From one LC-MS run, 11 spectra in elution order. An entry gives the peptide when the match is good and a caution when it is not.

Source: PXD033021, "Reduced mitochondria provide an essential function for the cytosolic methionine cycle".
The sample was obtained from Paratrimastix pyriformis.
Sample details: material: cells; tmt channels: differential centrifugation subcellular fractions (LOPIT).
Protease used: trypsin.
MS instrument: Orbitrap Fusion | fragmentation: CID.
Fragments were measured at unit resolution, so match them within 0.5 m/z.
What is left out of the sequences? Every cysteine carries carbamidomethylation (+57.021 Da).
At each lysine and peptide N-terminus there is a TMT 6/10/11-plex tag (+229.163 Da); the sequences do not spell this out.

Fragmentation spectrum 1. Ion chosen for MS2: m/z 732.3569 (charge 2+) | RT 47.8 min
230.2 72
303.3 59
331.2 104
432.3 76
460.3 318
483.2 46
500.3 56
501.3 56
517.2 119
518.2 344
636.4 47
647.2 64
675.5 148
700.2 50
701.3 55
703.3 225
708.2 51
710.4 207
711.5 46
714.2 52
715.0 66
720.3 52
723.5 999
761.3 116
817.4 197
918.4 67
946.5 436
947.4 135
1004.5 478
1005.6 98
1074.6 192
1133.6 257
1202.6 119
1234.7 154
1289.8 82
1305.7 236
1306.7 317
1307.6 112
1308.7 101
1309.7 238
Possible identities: {"TEGWNEQQSR": 0.99}
Precursor mass error: -0.8 ppm
Cleavages seen: 9 of 9
Observed mass: 1462.699 Da
Residues whose order the peaks leave open: none
Fragment annotation: 518.2 = y4, 647.2 = y5, 761.3 = y6, 947.4 = y7, 1004.5 = y8, 1133.6 = y9, 331.2 = b1, 460.3 = b2, 517.2 = b3, 703.3 = b4, 817.4 = b5, 946.5 = b6, 1074.6 = b7, 1202.6 = b8, 1289.8 = b9, 303.3 = a1, 432.3 = a2, 675.5 = a4, 918.4 = a6, 723.5 = prec-H2O²⁺, 1005.6 = y8 iso1

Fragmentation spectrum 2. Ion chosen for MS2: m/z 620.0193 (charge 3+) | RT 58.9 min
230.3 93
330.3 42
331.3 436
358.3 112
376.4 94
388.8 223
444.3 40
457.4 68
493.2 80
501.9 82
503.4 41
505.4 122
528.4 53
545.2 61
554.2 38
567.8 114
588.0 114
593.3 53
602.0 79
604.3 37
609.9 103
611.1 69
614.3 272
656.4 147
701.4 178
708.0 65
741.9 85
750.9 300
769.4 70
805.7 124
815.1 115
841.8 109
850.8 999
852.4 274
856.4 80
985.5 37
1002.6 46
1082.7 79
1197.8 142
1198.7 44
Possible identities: {"QVAQLSPEDREK": 0.99}
Precursor mass error: -0.1 ppm
Cleavages seen: 10 of 11
Observed mass: 1857.036 Da
Residues whose order the peaks leave open: P7-E8
Fragment annotation: 376.4 = y1, 505.4 = y2, 331.3 = y3²⁺, 388.8 = y4²⁺, 1002.6 = y6, 501.9 = y6²⁺, 545.2 = y7²⁺, 602.0 = y8²⁺, 701.4 = y10²⁺, 750.9 = y11²⁺, 457.4 = b2, 528.4 = b3, 656.4 = b4, 769.4 = b5, 856.4 = b6, 1082.7 = b8, 1197.8 = b9, 741.9 = b11²⁺, 985.5 = y6-NH3, 330.3 = a1, 358.3 = b1 or y1-H2O, 614.3 = prec-H2O³⁺, 1198.7 = b9 iso1

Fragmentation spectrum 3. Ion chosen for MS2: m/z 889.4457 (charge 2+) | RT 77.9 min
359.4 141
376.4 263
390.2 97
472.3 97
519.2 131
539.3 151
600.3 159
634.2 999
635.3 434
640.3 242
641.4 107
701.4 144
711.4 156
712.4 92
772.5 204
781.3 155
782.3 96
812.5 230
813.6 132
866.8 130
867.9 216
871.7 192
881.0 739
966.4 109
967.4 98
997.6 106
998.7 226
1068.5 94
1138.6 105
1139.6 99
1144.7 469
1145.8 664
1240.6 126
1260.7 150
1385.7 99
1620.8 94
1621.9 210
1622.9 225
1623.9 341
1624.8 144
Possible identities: {"CEDFGQTATYK": 0.99}
Precursor mass error: +0.6 ppm
Cleavages seen: 9 of 10
Observed mass: 1776.877 Da
Residues whose order the peaks leave open: G5-Q6
Fragment annotation: 376.4 = y1, 539.3 = y2, 640.3 = y3, 711.4 = y4, 812.5 = y5, 997.6 = y7, 1144.7 = y8, 390.2 = b1, 519.2 = b2, 634.2 = b3, 781.3 = b4, 966.4 = b6, 1138.6 = b8, 1385.7 = b10-NH3, 635.3 = b3 iso1, 641.4 = y3 iso1, 712.4 = y4 iso1, 782.3 = b4 iso1, 813.6 = y5 iso1

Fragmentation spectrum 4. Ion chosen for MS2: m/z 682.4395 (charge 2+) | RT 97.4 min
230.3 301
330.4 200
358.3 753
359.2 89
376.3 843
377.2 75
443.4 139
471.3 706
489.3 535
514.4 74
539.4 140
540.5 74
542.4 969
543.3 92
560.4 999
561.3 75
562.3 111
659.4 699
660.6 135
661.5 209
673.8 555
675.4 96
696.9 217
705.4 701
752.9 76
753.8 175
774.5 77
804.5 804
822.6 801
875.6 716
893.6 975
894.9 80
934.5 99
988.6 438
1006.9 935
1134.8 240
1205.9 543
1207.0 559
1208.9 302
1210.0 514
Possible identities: {"QLAYVAIK": 0.99}
Precursor mass error: +0.3 ppm
Cleavages seen: 7 of 7
Observed mass: 1362.864 Da
Residues whose order the peaks leave open: none
Fragment annotation: 376.3 = y1, 489.3 = y2, 560.4 = y3, 659.4 = y4, 822.6 = y5, 893.6 = y6, 1006.9 = y7, 471.3 = b2, 542.4 = b3, 705.4 = b4, 804.5 = b5, 875.6 = b6, 988.6 = b7, 443.4 = a2, 514.4 = a3, 330.4 = y4²⁺ or a1, 358.3 = b1 or y1-H2O, 673.8 = prec-H2O²⁺, 377.2 = y1 iso1, 543.3 = b3 iso1, 561.3 = y3 iso1

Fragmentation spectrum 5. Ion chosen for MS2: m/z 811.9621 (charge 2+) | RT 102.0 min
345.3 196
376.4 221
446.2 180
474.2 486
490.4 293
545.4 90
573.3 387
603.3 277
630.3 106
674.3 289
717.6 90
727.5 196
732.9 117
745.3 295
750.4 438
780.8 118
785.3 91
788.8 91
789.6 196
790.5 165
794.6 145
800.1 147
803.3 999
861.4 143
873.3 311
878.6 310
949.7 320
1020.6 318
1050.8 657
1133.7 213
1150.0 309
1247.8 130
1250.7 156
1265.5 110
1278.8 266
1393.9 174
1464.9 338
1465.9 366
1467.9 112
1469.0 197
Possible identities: {"DEVTAQFLNK": 0.99}
Precursor mass error: +0.9 ppm
Cleavages seen: 9 of 9
Observed mass: 1621.910 Da
Residues whose order the peaks leave open: none
Fragment annotation: 376.4 = y1, 490.4 = y2, 603.3 = y3, 750.4 = y4, 878.6 = y5, 949.7 = y6, 1050.8 = y7, 1150.0 = y8, 1278.8 = y9, 345.3 = b1, 474.2 = b2, 573.3 = b3, 674.3 = b4, 745.3 = b5, 873.3 = b6, 1020.6 = b7, 1133.7 = b8, 1247.8 = b9, 727.5 = b5-H2O, 446.2 = a2, 545.4 = a3, 803.3 = prec-H2O²⁺

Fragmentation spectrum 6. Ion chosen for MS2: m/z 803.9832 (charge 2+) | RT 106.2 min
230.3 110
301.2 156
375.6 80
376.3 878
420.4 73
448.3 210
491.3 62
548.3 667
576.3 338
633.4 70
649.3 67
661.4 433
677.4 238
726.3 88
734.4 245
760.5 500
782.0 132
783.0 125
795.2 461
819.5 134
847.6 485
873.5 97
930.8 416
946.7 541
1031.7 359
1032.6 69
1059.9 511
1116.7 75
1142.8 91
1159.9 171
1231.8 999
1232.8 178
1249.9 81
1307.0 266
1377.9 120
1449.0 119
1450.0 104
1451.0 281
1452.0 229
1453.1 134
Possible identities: {"AFQTGIVIGDK": 0.99}
Precursor mass error: +1.4 ppm
Cleavages seen: 10 of 10
Observed mass: 1605.952 Da
Residues whose order the peaks leave open: none
Fragment annotation: 376.3 = y1, 491.3 = y2, 661.4 = y4, 760.5 = y5, 873.5 = y6, 930.8 = y7, 1031.7 = y8, 1159.9 = y9, 1307.0 = y10, 301.2 = b1, 448.3 = b2, 576.3 = b3, 677.4 = b4, 734.4 = b5, 847.6 = b6, 946.7 = b7, 1059.9 = b8, 1116.7 = b9, 1231.8 = b10, 1142.8 = y9-NH3, 420.4 = a2, 649.3 = a4, 819.5 = a6, 548.3 = y3 or a3, 795.2 = prec-H2O²⁺, 1032.6 = y8 iso1, 1232.8 = b10 iso1

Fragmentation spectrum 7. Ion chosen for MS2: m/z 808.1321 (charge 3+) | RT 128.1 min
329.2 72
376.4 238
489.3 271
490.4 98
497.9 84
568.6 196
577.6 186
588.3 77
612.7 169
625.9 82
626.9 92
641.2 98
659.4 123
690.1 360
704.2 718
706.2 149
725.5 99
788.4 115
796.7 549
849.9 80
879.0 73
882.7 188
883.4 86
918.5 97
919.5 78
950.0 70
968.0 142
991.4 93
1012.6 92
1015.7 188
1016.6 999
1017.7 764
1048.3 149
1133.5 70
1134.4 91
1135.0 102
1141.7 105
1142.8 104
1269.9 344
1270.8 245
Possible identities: {"VLGLLGTEEGAHPMEAVLK": 0.99}
Precursor mass error: +1.6 ppm
Cleavages seen: 13 of 18
Observed mass: 2421.374 Da
Residues whose order the peaks leave open: G3-L5, G6-T7, G10-A11, P13-M14
Fragment annotation: 376.4 = y1, 489.3 = y2, 588.3 = y3, 659.4 = y4, 788.4 = y5, 1016.6 = y7, 577.6 = y8²⁺, 641.2 = y10²⁺, 706.2 = y11²⁺, 849.9 = y14²⁺, 991.4 = y17²⁺, 329.2 = b1, 725.5 = b5, 883.4 = b7, 1012.6 = b8, 1141.7 = b9, 1269.9 = b11, 704.2 = b12²⁺, 882.7 = b15²⁺, 612.7 = y9²⁺ or b4, 490.4 = y2 iso1, 1017.7 = y7 iso1, 1270.8 = b11 iso1

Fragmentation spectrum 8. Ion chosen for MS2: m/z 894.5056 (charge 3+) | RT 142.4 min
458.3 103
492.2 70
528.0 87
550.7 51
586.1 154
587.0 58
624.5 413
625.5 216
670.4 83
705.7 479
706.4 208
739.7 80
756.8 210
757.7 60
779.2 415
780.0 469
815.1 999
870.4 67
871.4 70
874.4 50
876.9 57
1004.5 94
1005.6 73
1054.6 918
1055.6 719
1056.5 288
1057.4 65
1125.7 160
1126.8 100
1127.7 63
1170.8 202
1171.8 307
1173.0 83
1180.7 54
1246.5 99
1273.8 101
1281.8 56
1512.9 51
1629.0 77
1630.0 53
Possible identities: {"APLLPPAPLAPAAFAPSPEAAAQQR": 0.60}
Observed mass: 2680.495 Da
Fragment annotation: 870.4 = y8, 1054.6 = y10, 528.0 = y10²⁺, 1125.7 = y11, 756.8 = y15²⁺, 624.5 = b4, 1170.8 = b10, 586.1 = b10²⁺, 705.7 = b13²⁺, 779.2 = b14²⁺, 625.5 = b4 iso1, 1055.6 = y10 iso1, 1126.8 = y11 iso1

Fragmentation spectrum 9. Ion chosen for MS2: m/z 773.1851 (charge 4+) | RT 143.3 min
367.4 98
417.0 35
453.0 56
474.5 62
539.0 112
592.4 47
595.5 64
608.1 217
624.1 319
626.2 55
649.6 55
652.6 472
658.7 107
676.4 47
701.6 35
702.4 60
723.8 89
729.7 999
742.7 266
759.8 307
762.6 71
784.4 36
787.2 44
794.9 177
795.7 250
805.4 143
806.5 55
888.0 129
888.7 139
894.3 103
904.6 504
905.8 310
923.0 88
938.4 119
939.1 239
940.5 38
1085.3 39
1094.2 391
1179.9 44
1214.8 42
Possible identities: {"EFAVEVPNVTWADVGGLEDVKK": 0.99}
Precursor mass error: +1.9 ppm
Cleavages seen: 14 of 21
Observed mass: 3088.711 Da
Residues whose order the peaks leave open: E1-V4, P7-V9, D13-V14
Fragment annotation: 367.4 = y2²⁺, 417.0 = y3²⁺, 474.5 = y4²⁺, 539.0 = y5²⁺, 595.5 = y6²⁺, 624.1 = y7²⁺, 652.6 = y8²⁺, 759.8 = y10²⁺, 794.9 = y11²⁺, 888.0 = y12²⁺, 592.4 = y12³⁺, 938.4 = y13²⁺, 626.2 = y13³⁺, 729.7 = y16³⁺, 762.6 = y17³⁺, 676.4 = b4, 805.4 = b5, 904.6 = b6, 1214.8 = b9, 608.1 = b9²⁺, 787.2 = b12²⁺, 894.3 = b14²⁺, 806.5 = b5 iso1, 905.8 = b6 iso1

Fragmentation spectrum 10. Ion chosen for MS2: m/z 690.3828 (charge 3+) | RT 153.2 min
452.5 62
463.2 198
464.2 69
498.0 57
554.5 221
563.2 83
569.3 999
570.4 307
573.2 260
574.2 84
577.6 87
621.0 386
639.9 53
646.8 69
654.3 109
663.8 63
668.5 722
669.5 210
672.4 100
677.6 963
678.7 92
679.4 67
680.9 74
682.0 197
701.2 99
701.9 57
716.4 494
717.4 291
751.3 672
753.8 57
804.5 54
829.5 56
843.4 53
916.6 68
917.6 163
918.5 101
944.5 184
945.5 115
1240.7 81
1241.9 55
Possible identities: {"LPEVPCSIDIFPPSLR": 0.90}
Precursor mass error: +1.7 ppm
Cleavages seen: 5 of 15
Observed mass: 2068.127 Da
Residues whose order the peaks leave open: L1-V4, P5-C6, S7-I8, F11-R16
Fragment annotation: 716.4 = y6, 829.5 = y7, 944.5 = y8, 573.2 = y10²⁺, 701.2 = y12²⁺, 668.5 = b4, 463.2 = b6²⁺, 563.2 = b8²⁺, 1240.7 = b9, 621.0 = b9²⁺, 677.6 = b10²⁺, 554.5 = b8-H2O²⁺, 569.3 = y5 or b3, 751.3 = y13²⁺ or b11²⁺, 669.5 = b4 iso1, 717.4 = y6 iso1, 945.5 = y8 iso1

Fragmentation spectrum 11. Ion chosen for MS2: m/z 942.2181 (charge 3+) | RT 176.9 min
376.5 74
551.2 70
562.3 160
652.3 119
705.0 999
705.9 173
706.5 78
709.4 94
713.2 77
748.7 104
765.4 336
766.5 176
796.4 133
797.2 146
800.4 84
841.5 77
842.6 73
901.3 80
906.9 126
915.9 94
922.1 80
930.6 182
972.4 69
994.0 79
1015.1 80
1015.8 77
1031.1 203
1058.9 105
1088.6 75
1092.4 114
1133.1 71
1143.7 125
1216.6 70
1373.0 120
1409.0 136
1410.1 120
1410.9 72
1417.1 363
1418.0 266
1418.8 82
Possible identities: {"LPVILPPVQETPPGYVVFSWK": 0.90}
Precursor mass error: -0.7 ppm
Cleavages seen: 10 of 20
Observed mass: 2823.632 Da
Residues whose order the peaks leave open: L1-V3, P6-V8, Q9-T11, P12-Y15
Fragment annotation: 376.5 = y1, 562.3 = y2, 796.4 = y4, 1409.0 = y10, 705.0 = y10²⁺, 1143.7 = y18²⁺, 652.3 = b4, 765.4 = b5, 1058.9 = b8, 1417.1 = b11, 709.4 = b11²⁺, 915.9 = b15²⁺, 1015.1 = b17²⁺, 1088.6 = b18²⁺, 748.7 = b12-H2O²⁺, 797.2 = b13-H2O²⁺, 766.5 = b5 iso1, 1410.1 = y10 iso1, 1418.0 = b11 iso1